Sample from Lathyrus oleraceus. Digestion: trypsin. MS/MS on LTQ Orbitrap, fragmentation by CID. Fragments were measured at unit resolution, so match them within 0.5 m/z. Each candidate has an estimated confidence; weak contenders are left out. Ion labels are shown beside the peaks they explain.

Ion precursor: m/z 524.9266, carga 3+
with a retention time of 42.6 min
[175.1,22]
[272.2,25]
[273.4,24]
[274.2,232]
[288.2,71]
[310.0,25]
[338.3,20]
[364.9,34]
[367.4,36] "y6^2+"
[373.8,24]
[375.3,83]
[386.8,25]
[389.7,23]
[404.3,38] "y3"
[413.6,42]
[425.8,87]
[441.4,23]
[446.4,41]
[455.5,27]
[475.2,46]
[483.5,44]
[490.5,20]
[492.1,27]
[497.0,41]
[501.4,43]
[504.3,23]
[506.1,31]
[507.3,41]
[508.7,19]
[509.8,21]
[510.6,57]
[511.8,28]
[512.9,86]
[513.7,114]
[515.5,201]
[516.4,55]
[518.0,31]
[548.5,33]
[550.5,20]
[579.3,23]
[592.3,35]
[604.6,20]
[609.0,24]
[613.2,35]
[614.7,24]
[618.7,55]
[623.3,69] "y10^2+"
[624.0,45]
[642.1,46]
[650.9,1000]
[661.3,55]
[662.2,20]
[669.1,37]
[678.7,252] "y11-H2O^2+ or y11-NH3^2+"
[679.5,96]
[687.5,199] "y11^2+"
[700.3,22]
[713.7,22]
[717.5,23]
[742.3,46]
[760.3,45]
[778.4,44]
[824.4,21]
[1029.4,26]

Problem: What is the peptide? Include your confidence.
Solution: AKQYYADDVDRTK
Estimated confidence: fairly confident, 95%

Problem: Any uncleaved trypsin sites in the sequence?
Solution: 2 (after K2 and R11).

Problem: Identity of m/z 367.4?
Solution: The peak at m/z 367.4 comes from y6^2+, that is, the last 6 residues (DVDRTK), charge 2+.

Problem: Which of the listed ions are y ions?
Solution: y3, y6, y10 and y11.

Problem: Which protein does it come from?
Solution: 2-oxoglutarate dehydrogenase, mitochondrial (KIW84_035600, A0A9D4Y1Z3, Pisum sativum), residues 381 to 393.